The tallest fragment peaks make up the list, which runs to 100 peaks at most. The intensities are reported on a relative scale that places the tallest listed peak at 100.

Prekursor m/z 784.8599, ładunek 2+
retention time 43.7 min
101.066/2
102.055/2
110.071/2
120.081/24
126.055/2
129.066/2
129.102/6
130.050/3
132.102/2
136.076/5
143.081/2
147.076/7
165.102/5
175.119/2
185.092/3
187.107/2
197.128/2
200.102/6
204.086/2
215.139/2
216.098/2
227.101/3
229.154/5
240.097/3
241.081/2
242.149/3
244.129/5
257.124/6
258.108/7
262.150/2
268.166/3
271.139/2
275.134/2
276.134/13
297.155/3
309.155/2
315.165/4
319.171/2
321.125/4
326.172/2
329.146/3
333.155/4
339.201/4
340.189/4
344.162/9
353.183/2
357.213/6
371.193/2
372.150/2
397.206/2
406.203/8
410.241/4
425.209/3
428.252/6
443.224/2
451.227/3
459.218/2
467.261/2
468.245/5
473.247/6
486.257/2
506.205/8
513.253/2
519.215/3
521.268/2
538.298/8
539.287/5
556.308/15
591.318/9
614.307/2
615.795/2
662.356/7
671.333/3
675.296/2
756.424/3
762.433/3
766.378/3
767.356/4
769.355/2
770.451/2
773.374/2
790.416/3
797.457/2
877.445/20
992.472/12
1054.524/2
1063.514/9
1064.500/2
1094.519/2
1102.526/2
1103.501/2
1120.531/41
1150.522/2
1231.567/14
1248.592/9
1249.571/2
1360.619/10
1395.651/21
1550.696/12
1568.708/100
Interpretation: [Acetyl]-MFQGADSQAGKSGSR, probability 99%
Chemical formula: C63H101N21O24S
Precursor mass error: +0.2 ppm
Matched intensity: 53%
Cleavages seen: 13 of 14
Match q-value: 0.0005
From protein: Jupiter microtubule associated homolog 2 (Jpt2, Q6PGH2)
Protein's organism: Mus musculus
Precursor neutral mass: 1567.705 Da
What each peak is:
175.119  y1
262.150  y2
319.171  y3
406.203  y4
591.318  y6
662.356  y7
790.416  y8
877.445  y9
992.472  y10
1063.514  y11
1120.531  y12
1248.592  y13
1395.651  y14
321.125  b2
506.205  b4
1102.526  y12-H2O
1103.501  y12-NH3
1231.567  y13-NH3
615.795  y13-H2O^2
1568.708  precursor
257.124  int(QGA)
333.155  int(FQG)
372.150  int(QGAD)
120.081  F immonium

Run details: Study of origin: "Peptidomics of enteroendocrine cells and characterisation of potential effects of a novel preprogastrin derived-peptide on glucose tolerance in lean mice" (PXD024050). In terms of species, the sample is from Mus musculus. Enzyme: none (no digestion step). Acquired on Q Exactive.